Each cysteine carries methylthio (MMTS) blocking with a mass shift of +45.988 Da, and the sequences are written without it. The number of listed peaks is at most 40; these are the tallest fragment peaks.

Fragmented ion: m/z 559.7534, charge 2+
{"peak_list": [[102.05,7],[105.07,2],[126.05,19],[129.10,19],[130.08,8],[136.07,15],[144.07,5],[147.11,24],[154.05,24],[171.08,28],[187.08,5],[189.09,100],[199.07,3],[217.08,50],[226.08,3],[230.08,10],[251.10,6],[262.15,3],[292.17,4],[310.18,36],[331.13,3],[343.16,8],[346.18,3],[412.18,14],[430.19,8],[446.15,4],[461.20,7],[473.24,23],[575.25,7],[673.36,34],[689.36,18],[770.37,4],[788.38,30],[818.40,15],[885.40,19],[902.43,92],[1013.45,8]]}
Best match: SENDLSYYK
Estimated probability: 99%
PTMs: none
Monoisotopic mass: 1117.4928 Da
Precursor error: -0.5 ppm
Intensity explained: 73%
Backbone bonds with an ion: 6 of 8
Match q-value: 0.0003
Organism: Saccharomyces cerevisiae
Measured neutral mass: 1117.492 Da
Order taken from the database: S1-E2, L5-S6
Explained peaks: {"189.09": "a2", "902.43": "y7", "217.08": "b2", "310.18": "y2", "673.36": "y5", "788.38": "y6", "147.11": "y1", "473.24": "y3", "129.10": "y1-H2O", "885.40": "y7-NH3", "230.08": "int. ND", "343.16": "int. NDL", "1013.45": "y8-H2O", "430.19": "int. NDLS", "102.05": "E immonium", "446.15": "b4", "770.37": "y6-H2O", "292.17": "y2-H2O", "199.07": "b2-H2O", "331.13": "b3"}

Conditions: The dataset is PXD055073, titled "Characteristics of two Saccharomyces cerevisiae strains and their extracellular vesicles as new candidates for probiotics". This sample is of Saccharomyces cerevisiae origin. The study compares the probiotic properties of two Saccharomyces cerevisiae strains with a commercial probiotic yeast (S. boulardii) and characterises their extracellular vesicles. The vesicles were isolated by multistep filtration and their protein cargo was profiled by LC-MS/MS to find extracellular vesicle marker proteins. Sample details: material: extracellular vesicles. The enzyme used for digestion was trypsin. Recorded on Q Exactive.